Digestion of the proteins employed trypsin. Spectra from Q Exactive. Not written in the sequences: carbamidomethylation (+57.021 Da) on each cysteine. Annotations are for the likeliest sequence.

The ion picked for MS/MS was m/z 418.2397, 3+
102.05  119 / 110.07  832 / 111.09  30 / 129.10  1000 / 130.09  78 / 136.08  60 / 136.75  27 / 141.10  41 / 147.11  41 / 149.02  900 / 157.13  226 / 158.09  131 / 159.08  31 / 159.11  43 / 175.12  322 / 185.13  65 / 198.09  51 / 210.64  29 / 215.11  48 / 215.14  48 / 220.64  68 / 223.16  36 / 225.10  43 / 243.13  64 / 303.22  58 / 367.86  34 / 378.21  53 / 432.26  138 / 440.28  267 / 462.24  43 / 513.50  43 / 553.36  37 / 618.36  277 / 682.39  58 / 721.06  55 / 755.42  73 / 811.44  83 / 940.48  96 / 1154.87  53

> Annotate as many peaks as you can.
Imm-H 110.07
y1 175.12
y3 440.28
y1-NH3 158.09
Imm-E 102.05
y7 940.48
y6 811.44
y3^2 220.64
y5 682.39
y2 303.22
y7-NH3^2 462.24
y4 553.36

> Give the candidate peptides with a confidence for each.
KALEEELHKR [0.99]

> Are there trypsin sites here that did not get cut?
The missed-cleavage count is 2, with no cut after K1 and K9.